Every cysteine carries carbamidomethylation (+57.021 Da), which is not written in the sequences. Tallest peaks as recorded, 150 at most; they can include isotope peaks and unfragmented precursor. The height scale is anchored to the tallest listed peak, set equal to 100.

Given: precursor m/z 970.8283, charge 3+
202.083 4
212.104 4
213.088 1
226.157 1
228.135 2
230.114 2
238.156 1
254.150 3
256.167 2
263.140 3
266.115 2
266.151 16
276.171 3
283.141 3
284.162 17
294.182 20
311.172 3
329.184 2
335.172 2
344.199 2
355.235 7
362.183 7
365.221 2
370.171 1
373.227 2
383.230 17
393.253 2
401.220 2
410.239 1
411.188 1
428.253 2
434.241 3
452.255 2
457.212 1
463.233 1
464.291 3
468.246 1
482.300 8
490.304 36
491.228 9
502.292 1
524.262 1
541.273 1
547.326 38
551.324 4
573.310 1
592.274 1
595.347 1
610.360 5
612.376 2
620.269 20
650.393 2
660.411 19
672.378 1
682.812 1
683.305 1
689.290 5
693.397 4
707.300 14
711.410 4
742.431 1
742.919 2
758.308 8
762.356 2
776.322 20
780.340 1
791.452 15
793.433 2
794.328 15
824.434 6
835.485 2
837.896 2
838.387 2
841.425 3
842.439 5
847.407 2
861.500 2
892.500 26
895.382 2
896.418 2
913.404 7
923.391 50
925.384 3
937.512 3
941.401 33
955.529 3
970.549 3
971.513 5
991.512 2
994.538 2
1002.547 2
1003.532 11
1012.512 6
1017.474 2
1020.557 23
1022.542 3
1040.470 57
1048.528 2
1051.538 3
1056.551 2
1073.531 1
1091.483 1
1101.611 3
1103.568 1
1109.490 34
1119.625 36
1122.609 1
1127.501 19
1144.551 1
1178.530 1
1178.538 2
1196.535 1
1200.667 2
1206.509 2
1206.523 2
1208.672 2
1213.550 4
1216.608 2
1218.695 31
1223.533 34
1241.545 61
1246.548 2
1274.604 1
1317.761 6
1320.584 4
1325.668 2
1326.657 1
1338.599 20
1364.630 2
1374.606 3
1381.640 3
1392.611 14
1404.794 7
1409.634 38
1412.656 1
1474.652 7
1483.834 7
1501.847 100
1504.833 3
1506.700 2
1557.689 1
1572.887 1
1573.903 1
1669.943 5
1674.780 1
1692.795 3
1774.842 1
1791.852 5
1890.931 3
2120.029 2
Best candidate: (-17.03)-QLHEESSFVSNPAPSVVVQTMLGPVFK
Confidence: very high, 99%
Bonds covered: 23 of 26
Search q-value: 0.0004
From protein: Translation elongation factor IF5A C-terminal domain-containing protein (SMACR_01601, A0A8S8ZZ67)
Position in protein: 78-104
Organism: Sordaria macrospora
Precursor neutral mass: 2909.463 Da
Labelled peaks:
y2 +FK	294.182
y3 +V	393.253
y4 +P	490.304
y5 +G	547.326
y6 +L	660.411
y7 +M	791.452
y8 +T	892.500
y9 +Q	1020.557
y10 +V	1119.625
y11 +V	1218.695
y12 +V	1317.761
y13 +S	1404.794
y14 +P	1501.847
y15 +A	1572.887
y16 +P	1669.943
b3 +(-17.03)-QLH	362.183
b4 +E	491.228
b5 +E	620.269
b6 +S	707.300
b7 +S	794.328
b8 +F	941.401
b9 +V	1040.470
b10 +S	1127.501
b11 +N	1241.545
b12 +P	1338.599
b13 +A	1409.634
b14 +P	1506.700
b16 +SV	1692.795
b17 +V	1791.852
b18 +V	1890.931
b20 +QT	2120.029
y2-18	276.171
y9-18	1002.547
y9-17	1003.532
y10-18	1101.611
y14-18	1483.834
y14-17(2+)	742.919
b6-18	689.290
b7-18	776.322
b8-18	923.391
b10-18	1109.490
b11-18	1223.533
b12-18	1320.584
b13-17	1392.611
b16-18	1674.780
b16-18(2+)	837.896
b16-17(2+)	838.387
b17-17	1774.842
a4	463.233
a5	592.274
a8	913.404
a11	1213.550
a13	1381.640
int SN	202.083
int NP	212.104
int VQ	228.135
int QT	230.114
int GPV	254.150
int PAP	266.151
int NPA	283.141
int PSV	284.162
int VQT-18	311.172
int VQT	329.184
int PVF	344.199
int SNPA	370.171
int PSVV	383.230
int GPVF	401.220
int VVQT	428.253
int PAPSV	452.255
int PSVVV	482.300
int PAPSVV	551.324
int PSVVVQ	610.360
y15 M+1	1573.903

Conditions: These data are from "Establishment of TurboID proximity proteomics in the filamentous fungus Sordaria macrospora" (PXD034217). Organism of origin: Sordaria macrospora. Experimental condition: material: mycelium; medium: Sordaria Westergaard's medium with 50 nM biotin and 40 mg/L arginine; time: 4 days growth; treatment: biotin boost 10 µM, 30 min; extract: biotin affinity purification (Strep-Tactin). Protein digestion was performed with trypsin. The data come from Q Exactive HF. Fragments with a clear isotope pattern were recalculated as singly charged ions.